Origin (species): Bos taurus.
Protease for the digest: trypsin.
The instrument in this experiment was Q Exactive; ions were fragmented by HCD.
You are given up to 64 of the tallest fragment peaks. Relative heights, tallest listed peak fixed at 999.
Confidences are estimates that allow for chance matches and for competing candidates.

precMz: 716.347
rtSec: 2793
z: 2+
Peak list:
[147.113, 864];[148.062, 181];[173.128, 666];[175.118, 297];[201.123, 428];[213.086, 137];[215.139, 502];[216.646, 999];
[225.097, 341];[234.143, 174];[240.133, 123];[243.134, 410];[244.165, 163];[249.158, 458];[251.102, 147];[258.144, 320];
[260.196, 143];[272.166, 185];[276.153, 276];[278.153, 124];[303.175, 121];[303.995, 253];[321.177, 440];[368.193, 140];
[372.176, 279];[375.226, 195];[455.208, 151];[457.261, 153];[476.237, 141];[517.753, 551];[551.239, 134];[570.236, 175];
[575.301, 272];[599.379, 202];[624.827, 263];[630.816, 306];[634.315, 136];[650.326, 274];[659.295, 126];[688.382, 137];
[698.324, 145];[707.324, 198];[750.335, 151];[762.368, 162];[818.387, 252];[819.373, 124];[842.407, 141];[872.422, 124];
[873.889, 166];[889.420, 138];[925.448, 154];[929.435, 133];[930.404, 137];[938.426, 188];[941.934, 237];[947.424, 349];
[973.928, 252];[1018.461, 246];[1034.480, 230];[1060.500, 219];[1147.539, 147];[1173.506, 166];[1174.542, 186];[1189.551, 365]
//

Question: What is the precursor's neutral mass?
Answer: Result 1430.679 Da; calc: (m/z − 1.00728) × 2.

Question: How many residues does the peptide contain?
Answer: The peptide has 12 residues.

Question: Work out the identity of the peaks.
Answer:
  147.113 y1
  201.123 y2-NH3
  215.139 a2
  243.134 b2
  372.176 b3
  476.237 y4
  575.301 y5
  818.387 y7
  929.435 y8-H2O
  930.404 y8-NH3
  947.424 y8
  1060.500 y9
  1189.551 y10

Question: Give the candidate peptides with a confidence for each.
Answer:
1) IEELENEVEEAK, probability 95%